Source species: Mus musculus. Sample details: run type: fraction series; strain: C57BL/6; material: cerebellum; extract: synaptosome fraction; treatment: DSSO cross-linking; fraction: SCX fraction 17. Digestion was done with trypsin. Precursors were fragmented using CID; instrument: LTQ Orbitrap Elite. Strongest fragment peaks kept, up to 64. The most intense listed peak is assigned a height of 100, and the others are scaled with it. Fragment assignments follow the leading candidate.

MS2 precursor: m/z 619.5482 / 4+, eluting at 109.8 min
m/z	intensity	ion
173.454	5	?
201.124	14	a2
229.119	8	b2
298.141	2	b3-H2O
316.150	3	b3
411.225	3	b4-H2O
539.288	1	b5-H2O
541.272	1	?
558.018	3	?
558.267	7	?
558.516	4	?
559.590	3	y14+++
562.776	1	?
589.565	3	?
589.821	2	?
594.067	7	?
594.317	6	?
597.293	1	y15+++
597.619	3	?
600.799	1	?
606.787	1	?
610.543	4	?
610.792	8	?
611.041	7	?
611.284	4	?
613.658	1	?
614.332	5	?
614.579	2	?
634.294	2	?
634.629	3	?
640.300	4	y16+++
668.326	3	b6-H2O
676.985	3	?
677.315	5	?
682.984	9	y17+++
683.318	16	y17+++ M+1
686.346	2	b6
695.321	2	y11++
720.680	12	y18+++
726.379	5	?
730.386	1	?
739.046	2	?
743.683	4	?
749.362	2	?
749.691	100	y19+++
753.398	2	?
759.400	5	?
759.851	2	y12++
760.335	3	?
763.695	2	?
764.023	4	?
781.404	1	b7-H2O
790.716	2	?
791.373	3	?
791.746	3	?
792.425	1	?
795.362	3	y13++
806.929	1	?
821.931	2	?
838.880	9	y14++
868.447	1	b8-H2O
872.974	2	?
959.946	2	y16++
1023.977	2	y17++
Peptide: DLSLQEISAEDM(+15.99)AFREGHPWK - 0.90
Modifications: oxidation on M12; Calculated mass: 2474.1536 Da; Precursor error: +4.1 ppm; Share of listed intensity explained: 61%; Neutral mass: 2474.164 Da